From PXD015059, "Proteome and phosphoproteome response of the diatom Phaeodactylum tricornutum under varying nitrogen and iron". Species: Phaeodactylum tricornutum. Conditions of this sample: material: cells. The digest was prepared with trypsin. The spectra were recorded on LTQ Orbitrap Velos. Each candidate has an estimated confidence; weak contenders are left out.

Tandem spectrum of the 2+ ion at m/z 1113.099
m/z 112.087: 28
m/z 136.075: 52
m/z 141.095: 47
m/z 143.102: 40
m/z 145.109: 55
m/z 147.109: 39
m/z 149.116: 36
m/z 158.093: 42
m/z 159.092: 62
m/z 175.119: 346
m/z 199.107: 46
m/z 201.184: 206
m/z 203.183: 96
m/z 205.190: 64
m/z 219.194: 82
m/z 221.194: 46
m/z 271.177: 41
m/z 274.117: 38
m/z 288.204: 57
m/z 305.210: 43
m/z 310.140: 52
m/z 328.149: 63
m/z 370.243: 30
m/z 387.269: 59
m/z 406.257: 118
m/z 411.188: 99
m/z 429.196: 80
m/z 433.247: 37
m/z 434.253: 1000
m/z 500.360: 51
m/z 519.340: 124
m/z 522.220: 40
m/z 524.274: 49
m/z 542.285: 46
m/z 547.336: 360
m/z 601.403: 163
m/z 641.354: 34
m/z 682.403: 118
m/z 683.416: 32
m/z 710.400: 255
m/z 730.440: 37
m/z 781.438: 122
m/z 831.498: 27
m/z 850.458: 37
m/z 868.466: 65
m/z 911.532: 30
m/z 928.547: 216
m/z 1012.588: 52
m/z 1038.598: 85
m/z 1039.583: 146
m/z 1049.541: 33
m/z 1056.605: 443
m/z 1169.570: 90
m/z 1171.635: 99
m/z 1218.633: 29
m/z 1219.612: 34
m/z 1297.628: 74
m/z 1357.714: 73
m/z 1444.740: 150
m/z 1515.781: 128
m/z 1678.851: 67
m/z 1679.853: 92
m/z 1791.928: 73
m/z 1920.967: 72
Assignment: (+304.21)-ELYASWDQPTETIVLR
Reliability: 99%
Mods: an iTRAQ 8-plex tag on the N-terminus
Calculated monoisotopic mass: 2224.1683 Da
Share of listed intensity explained: 83%
Bonds covered: 15 of 15
Protein match: PCI domain-containing protein (PHATRDRAFT_522, B7G7V4)
Protein's organism: Phaeodactylum tricornutum
Explained peaks:
ion	m/z
Imm-R-NH3	112.087
Imm-Y	136.075
y1-NH3	158.093
Imm-W	159.092
y1	175.119
internal PT	199.107
y2-NH3	271.177
internal SW	274.117
y2	288.204
intact tag	305.210
internal PTE-H2O	310.140
internal PTE	328.149
y3-NH3	370.243
y3	387.269
a1	406.257
internal PTET	429.196
b1	434.253
y4	500.360
a2	519.340
internal PTETI	542.285
b2	547.336
y5	601.403
internal PTETIV	641.354
a3	682.403
b3	710.400
y6	730.440
b4	781.438
y7	831.498
b5-H2O	850.458
b5	868.466
y8-NH3	911.532
y8	928.547
y9-H2O	1038.598
y9-NH3	1039.583
y9	1056.605
b7	1169.570
y10	1171.635
b8	1297.628
y11	1357.714
y12	1444.740
y13	1515.781
y14	1678.851
y14 isotope	1679.853
y15	1791.928
b14-NH3	1920.967